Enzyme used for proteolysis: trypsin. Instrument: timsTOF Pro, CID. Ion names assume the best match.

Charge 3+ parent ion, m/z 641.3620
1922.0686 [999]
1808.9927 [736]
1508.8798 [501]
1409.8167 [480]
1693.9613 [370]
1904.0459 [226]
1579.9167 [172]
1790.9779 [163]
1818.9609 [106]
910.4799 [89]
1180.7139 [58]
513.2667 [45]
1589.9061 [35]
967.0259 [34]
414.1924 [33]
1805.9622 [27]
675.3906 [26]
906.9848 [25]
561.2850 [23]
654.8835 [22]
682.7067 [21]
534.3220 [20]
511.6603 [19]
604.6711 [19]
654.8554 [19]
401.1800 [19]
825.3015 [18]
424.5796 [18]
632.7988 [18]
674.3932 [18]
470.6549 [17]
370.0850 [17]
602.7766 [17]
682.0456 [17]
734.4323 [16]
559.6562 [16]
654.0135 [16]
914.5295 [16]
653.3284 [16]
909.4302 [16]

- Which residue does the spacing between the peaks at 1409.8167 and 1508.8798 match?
  The interval measures 99.0631 and matches valine (V), residue mass 99.0684.

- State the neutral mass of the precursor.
  First m/z − 1.00728, then × 3: 1921.064 Da.

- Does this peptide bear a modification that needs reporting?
  No, none to report.

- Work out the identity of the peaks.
  1922.0686 (precursor) | 1808.9927 (y16) | 1508.8798 (y13) | 1409.8167 (y12) | 1693.9613 (y15) | 1579.9167 (y14) | 1790.9779 (y16-H2O) | 1180.7139 (y10) | 513.2667 (b5) | 414.1924 (b4) | 675.3906 (b12++) | 654.8835 (y11++) | 534.3220 (y9++)

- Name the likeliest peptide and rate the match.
  LDNAVTQIRPLQQQGIK (99%)